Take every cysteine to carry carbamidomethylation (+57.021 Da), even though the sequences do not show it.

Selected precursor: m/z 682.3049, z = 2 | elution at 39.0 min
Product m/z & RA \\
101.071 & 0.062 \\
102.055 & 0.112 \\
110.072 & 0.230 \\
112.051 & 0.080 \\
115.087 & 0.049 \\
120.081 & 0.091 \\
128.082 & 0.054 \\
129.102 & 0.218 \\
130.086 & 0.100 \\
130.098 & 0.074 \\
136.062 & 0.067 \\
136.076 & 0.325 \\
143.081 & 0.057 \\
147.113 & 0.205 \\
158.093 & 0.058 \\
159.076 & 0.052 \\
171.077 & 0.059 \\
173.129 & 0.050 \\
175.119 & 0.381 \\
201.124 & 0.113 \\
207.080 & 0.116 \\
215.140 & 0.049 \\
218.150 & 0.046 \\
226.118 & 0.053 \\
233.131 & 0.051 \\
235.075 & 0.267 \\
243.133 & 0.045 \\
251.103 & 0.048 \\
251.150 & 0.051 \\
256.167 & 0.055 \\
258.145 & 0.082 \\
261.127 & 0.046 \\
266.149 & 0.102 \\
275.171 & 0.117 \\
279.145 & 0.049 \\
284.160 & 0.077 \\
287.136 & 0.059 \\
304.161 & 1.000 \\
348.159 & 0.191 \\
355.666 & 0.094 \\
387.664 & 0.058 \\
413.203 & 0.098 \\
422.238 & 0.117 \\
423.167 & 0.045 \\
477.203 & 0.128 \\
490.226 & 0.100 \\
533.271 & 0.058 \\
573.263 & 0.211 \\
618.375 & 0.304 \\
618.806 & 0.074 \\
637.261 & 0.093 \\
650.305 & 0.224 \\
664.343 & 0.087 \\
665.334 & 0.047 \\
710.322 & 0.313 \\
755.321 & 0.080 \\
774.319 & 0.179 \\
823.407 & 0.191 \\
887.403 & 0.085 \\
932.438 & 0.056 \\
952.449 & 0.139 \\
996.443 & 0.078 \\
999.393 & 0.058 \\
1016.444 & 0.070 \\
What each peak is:
175.119: y1 +R
304.161: y2 +E
490.226: y4 +AD
637.261: y5 +M(+15.99)
774.319: y6 +H
387.664: y6++
887.403: y7 +L
1016.444: y8 +E
235.075: b2 +M(+15.99)S
348.159: b3 +L
477.203: b4 +E
158.093: y1-NH3
287.136: y2-NH3
573.263: y5-CH4SO
710.322: y6-CH4SO
355.666: y6-CH4SO++
823.407: y7-CH4SO
952.449: y8-CH4SO
171.077: b2-CH4SO
284.160: b3-CH4SO
413.203: b4-CH4SO
996.443: b9-CH4SO
207.080: a2
650.305: precursor-CH4SO++
102.055: imm(E)
110.072: imm(H)
ID: M(+15.99)SLELHM(+15.99)ADER (confidence 99%)
Molecular formula: C54H90N16O21S2
Calculated monoisotopic mass: 1362.5908 Da
Precursor error: +3.3 ppm
Intensity explained: 58%
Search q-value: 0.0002
Source protein: NADH dehydrogenase [ubiquinone] 1 beta subcomplex subunit 6 (ndub-6, Q23597)
Residues whose order the peaks leave open: M1-S2, A8-D9

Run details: Organisms in this study: Caenorhabditis elegans and Homo sapiens. Proteolytic enzyme: trypsin. Acquisition: HCD on Q Exactive HF.